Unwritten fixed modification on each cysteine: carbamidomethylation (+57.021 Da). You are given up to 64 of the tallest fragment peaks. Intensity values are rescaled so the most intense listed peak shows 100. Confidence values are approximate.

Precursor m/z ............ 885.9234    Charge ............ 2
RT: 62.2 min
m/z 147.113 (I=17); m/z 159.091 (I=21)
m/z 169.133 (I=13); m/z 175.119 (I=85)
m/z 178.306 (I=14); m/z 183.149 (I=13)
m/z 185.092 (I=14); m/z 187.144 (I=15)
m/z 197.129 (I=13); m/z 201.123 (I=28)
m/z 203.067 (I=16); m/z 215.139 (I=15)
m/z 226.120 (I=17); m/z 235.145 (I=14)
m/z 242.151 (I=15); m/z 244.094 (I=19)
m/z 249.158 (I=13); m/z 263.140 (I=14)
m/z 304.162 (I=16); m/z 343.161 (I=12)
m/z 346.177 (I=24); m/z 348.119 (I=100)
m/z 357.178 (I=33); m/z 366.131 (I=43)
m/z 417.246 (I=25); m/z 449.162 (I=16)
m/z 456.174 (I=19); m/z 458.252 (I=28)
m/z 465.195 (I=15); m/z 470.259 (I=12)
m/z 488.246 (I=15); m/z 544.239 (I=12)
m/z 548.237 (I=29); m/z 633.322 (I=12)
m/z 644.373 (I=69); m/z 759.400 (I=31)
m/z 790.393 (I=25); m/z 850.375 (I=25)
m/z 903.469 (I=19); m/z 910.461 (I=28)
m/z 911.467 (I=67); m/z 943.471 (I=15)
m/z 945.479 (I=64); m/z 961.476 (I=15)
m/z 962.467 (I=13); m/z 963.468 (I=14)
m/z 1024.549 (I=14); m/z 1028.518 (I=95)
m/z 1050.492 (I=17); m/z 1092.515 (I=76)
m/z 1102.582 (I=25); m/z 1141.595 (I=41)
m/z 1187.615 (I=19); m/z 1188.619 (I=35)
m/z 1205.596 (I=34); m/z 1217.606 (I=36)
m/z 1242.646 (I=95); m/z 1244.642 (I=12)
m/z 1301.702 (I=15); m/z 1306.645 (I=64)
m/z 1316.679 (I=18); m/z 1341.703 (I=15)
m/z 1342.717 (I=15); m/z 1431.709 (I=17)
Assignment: DSYVTIM(ox)WDNIIER
Estimated confidence: 0.99
PTMs: oxidation on M7 | Elemental formula: C78H119N19O26S | Mass error: +1.6 ppm | Explained intensity: 52% | Backbone bonds with an ion: 11 of 13 | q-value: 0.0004 | Observed mass: 1769.832 Da
Peak assignments: immonium W = 159.09; y1 = 175.12; b2 = 203.07; y2 = 304.16; int(DNI) = 343.16; b3-H2O = 348.12; b3 = 366.13; y3 = 417.25; b4 = 465.20; int(NIIE) = 470.26; b5-H2O = 548.24; y5 = 644.37; y6 = 759.40; y7 = 945.48; y8-CH4SO = 1028.52; y8 = 1092.52; y9-CH4SO = 1141.60; y9 = 1205.60; y10-CH4SO = 1242.65; y10 = 1306.65

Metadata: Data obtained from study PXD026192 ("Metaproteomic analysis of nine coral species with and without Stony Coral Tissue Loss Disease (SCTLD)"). Sample conditions: organism: Meandrina meandrites; material: coral nubbin (tissue with skeleton). Digest: trypsin. Data acquired on Orbitrap Fusion Lumos.